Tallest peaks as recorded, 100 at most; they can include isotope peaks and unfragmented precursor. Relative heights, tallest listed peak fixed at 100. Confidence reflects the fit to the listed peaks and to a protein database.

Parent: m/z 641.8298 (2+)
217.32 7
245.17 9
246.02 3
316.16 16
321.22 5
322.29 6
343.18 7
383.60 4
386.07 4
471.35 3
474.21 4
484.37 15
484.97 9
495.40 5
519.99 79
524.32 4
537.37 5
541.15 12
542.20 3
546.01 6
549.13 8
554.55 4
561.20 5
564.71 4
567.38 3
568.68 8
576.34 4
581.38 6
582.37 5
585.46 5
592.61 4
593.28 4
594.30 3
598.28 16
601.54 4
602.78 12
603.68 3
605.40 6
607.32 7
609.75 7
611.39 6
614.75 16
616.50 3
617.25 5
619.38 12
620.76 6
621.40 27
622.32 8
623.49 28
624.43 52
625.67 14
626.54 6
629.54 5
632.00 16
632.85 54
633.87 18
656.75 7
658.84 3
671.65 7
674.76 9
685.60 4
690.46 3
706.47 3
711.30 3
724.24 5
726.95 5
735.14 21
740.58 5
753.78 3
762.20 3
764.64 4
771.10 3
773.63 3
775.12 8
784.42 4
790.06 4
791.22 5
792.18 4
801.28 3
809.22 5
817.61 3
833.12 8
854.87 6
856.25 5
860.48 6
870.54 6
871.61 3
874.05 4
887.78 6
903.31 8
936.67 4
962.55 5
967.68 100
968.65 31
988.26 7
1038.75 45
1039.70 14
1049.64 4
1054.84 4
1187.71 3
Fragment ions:
y7 870.54
y8 967.68
y8 2+ 484.37
y9 1038.75
y9 2+ 519.99
b2 245.17
b3 316.16
b9 1049.64
y6-NH3 706.47
precursor-H2O 2+ 632.85
y7 M+1 871.61
y8 M+1 968.65
y9 M+1 1039.70
Best candidate: MIAPFFNDLSK 0.90
Modified residues: none | Matched intensity: 38% | Neutral mass: 1281.645 Da | Order not shown by the fragments: M1-I2, F5-L9, S10-K11

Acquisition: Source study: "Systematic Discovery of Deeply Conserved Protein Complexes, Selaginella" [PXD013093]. In terms of species, the sample is from Selaginella moellendorffii. The digestion used trypsin. Acquisition was done on Orbitrap Fusion Lumos. The fragment scans are low resolution (about ±0.5 m/z).